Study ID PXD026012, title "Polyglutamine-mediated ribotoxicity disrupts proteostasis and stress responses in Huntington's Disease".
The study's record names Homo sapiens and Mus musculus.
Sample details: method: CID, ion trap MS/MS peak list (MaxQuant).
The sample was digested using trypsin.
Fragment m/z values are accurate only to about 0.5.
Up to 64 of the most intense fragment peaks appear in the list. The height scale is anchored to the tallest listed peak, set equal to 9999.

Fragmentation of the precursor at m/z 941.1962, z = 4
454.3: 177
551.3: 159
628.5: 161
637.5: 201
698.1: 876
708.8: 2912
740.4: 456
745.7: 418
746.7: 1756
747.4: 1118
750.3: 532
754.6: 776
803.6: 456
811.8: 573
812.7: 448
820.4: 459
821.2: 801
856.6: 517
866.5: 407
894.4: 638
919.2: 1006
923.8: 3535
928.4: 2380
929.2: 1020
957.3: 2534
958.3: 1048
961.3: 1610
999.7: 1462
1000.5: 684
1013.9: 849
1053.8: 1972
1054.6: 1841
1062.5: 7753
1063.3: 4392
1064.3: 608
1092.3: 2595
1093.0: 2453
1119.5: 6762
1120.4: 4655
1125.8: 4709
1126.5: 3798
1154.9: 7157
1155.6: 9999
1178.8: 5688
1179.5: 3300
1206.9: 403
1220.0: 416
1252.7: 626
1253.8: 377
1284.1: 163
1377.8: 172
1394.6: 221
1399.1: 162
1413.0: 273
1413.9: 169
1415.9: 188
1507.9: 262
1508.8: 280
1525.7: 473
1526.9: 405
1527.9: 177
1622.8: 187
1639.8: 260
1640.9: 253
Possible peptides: {"NN(+0.98)ASTDYDLSDKSINPLGGFVHYGEVTNDFVMLK": 0.40, "N(+0.98)NASTDYDLSDKSINPLGGFVHYGEVTNDFVMLK": 0.35, "NNASTDYDLSDKSIN(+0.98)PLGGFVHYGEVTNDFVMLK": 0.10}
Protein match: Large ribosomal subunit protein uL3 (RPL3, P39023); Residues: 301-334; Taxon: Homo sapiens; Neutral mass: 3760.756 Da
Interpreted peaks under the best match:
| m/z | ion |
|---|---|
| 1062.5 | y19++ |
| 1154.9 | y31+++ |
| 1119.5 | y20++ |
| 1125.8 | y30+++ |
| 1179.5 | b11-H2O |
| 708.8 | y19+++ or y12++ |
| 1092.3 | y29+++ |
| 957.3 | y17++ |
| 928.4 | y16++ |
| 1053.8 | y28+++ or y19-NH3++ |
| 746.7 | y20+++ |
| 999.7 | y27+++ |
| 1013.9 | y18++ |
| 894.4 | y24+++ |
| 1252.7 | y11 |
| 750.3 | b7-NH3 |
| 856.6 | b24+++ |
| 1525.7 | b14 |
| 820.4 | b15++ |
| 866.5 | y7 |
| 1253.8 | y11 M+1 |
| 1639.8 | b15 |
| 1640.9 | b15 M+1 |
| 1394.6 | b13-H2O |
| 637.5 | y5 |